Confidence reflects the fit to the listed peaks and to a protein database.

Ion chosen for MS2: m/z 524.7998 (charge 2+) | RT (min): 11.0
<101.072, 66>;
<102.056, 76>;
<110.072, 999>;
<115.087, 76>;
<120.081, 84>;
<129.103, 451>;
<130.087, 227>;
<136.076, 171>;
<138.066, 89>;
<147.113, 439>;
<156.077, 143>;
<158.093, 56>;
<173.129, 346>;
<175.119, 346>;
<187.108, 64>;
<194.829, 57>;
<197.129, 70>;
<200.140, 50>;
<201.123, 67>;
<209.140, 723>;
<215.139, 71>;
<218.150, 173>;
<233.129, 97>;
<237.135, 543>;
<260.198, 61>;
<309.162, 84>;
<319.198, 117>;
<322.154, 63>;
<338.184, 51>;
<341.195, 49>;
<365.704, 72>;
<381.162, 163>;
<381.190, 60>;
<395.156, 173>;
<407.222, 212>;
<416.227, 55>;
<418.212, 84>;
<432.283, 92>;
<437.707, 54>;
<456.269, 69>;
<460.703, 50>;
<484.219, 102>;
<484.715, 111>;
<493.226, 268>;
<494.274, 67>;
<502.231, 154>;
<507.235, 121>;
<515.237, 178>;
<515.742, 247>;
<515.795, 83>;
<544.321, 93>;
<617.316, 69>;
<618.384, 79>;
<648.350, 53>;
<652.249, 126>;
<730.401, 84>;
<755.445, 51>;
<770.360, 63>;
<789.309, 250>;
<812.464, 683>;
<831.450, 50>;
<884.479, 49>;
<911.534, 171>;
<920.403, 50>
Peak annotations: 110.072 is immonium H; 209.140 is a2; 812.464 is y8; 237.135 is b2; 129.103 is y1-H2O; 147.113 is y1; 130.087 is y1-NH3; 407.222 is b8-H2O^2; 218.150 is y2; 911.534 is y9; 319.198 is y3; 432.283 is y4; 730.401 is b7; 309.162 is b6^2; 515.795 is precursor-H2O^2; 618.384 is y6; 365.704 is b7^2; 215.139 is int. LT; 197.129 is int. LT-H2O; 456.269 is y9^2; 617.316 is b6; 201.123 is y2-NH3; 187.108 is int. SV; 381.190 is int. VGHS; 416.227 is b8^2; 755.445 is y7; 831.450 is b8; 200.140 is y2-H2O; 884.479 is b9-H2O
Peptide: HVGHSVLTAK
Conf.: 0.99
PTMs: none
Formula: C46H77N15O13
Precursor mass error: +2.4 ppm
Share of listed intensity explained: 58%
Bond coverage: 8 of 9
Protein's organism: Homo sapiens

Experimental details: Species of origin: Homo sapiens. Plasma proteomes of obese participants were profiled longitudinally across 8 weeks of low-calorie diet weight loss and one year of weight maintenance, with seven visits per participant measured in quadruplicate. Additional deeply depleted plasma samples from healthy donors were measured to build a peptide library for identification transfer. Experimental condition: material: blood plasma. Fragmentation was carried out by HCD.